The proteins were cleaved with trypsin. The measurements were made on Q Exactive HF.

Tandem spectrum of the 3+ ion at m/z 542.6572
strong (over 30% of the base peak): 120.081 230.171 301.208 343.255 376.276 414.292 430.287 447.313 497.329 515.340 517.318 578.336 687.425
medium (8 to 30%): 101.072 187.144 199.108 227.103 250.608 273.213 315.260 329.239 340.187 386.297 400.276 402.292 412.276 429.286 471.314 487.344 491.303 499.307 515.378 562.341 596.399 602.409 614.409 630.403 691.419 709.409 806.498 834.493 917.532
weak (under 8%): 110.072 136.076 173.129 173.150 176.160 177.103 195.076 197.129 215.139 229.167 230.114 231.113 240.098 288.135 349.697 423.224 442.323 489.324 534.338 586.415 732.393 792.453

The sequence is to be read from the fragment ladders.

The precursor appears at m/z 542.6572 with charge 3+; its neutral mass is 1624.950 Da.

We read the y series from the C-terminus, starting from water plus a proton (19.018):
y1 376.276: +357.258 = K(+229.16)
y2 491.303: +115.027 = D
y3 578.336: +87.033 = S
y4 691.419: +113.083 = L/I
MH+ exceeds the last y ion by 934.54, corresponding to residues left unassigned

b-ion ladder, read starting at the N-terminus, from a single proton (1.007):
b1 343.255: +342.248 = L/I with the terminal +229.16
b2 430.287: +87.032 = S
b3 517.318: +87.031 = S
b4 630.403: +113.085 = L/I
b5 687.425: +57.022 = G
b6 834.493: +147.068 = F

Across the two ladders, b 834.493 to the complement of y 691.419: 101.05 = T

The assignment is (tmt)-ISSIGFTLSDK(tmt), and calculation gives its mass as 1624.944 Da. The steps do not tell L from I, so the letters chosen there are not shown by the ladders.

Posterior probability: 99%
Ions assigned:
120.081,Imm-F
187.144,int. TL-CO
197.129,int. TL-H2O
215.139,int. TL
230.171,intact tag
315.260,a1
343.255,b1
376.276,y1
402.292,a2
412.276,b2-H2O
430.287,b2
489.324,a3
491.303,y2
499.307,b3-H2O
517.318,b3
578.336,y3
602.409,a4
630.403,b4
687.425,b5
691.419,y4
806.498,a6
834.493,b6
917.532,b7-H2O